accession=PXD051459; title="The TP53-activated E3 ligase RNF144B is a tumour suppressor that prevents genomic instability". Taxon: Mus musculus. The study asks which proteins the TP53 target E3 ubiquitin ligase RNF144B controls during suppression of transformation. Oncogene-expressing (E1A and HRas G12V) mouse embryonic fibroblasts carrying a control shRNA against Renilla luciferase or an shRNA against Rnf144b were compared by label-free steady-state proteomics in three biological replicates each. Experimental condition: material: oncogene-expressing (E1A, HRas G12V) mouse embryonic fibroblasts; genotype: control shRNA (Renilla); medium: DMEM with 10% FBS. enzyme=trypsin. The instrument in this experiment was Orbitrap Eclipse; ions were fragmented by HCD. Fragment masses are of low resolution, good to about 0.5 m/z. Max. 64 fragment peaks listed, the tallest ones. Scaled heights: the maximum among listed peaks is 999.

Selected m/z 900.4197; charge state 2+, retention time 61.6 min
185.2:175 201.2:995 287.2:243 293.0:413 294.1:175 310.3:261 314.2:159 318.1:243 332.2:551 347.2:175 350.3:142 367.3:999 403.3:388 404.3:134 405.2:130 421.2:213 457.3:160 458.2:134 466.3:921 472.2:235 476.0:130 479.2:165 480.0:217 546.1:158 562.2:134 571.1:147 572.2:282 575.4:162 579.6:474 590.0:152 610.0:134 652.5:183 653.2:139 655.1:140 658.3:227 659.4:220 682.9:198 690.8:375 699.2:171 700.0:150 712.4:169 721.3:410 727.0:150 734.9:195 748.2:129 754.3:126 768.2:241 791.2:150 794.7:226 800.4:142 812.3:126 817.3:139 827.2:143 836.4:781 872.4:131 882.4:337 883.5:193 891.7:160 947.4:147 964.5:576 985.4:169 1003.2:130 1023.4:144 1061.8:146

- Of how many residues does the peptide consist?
  The peptide is 17 residues long.

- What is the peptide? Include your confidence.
  #1 SLMADGTC[+57.0215]QDAAIVGYK (prob. 0.99)

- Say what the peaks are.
  y2 310.3
y3 367.3
y4 466.3
y5 579.6
y7 721.3
y9 964.5
y14^2+ 734.9
y15^2+ 800.4
b2 201.2
b3 332.2
b4 403.3
b6 575.4
b3-H2O 314.2
b7-H2O 658.3
b9-NH3 947.4
b8 or y8 836.4
precursor-H2O^2+ 891.7
b4 13C 404.3

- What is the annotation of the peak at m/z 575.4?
  m/z 575.4 represents b6, namely the first 6 residues (SLMADG), charge 1+.

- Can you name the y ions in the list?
  y2, y3, y4, y5, y7, y9, y14 and y15.